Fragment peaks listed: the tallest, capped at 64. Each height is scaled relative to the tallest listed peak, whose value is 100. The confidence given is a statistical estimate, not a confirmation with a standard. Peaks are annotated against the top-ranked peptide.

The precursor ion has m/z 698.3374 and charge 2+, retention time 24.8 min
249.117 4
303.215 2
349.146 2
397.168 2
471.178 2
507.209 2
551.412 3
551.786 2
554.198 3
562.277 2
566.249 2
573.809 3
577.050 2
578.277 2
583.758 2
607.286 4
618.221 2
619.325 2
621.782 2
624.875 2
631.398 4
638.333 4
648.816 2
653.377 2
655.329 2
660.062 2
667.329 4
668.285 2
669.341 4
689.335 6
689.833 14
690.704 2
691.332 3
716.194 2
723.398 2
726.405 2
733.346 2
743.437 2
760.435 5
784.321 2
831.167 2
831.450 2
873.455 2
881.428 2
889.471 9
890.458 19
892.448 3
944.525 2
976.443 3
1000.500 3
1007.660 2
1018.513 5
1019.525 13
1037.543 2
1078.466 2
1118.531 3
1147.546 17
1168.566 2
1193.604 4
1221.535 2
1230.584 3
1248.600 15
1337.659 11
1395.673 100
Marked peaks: 303.215: y2 +RK | 631.398: y5 +QLS | 760.435: y6 +E | 889.471: y7 +E | 1018.513: y8 +E | 1147.546: y9 +E | 1248.600: y10 +T | 507.209: b4 | 1000.500: y8-H2O | 1230.584: y10-H2O | 689.335: parent-H2O++ | 689.833: parent-NH3++ | 1395.673: parent
Sequence: FTEEEEQLSRK - firm
Monoisotopic mass: 1394.6678 Da; Precursor error: -5.4 ppm; Matched intensity: 55%; Cleavages seen: 7 of 10; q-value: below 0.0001; Protein's organism: Homo sapiens; Neutral mass: 1394.660 Da

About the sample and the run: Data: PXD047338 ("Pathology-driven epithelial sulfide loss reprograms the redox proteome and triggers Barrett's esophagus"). Source species: Homo sapiens. Recorded for this sample: material: esophageal biopsy. Proteins were subjected to digestion with trypsin. Mass spectrometer used: timsTOF Pro 2.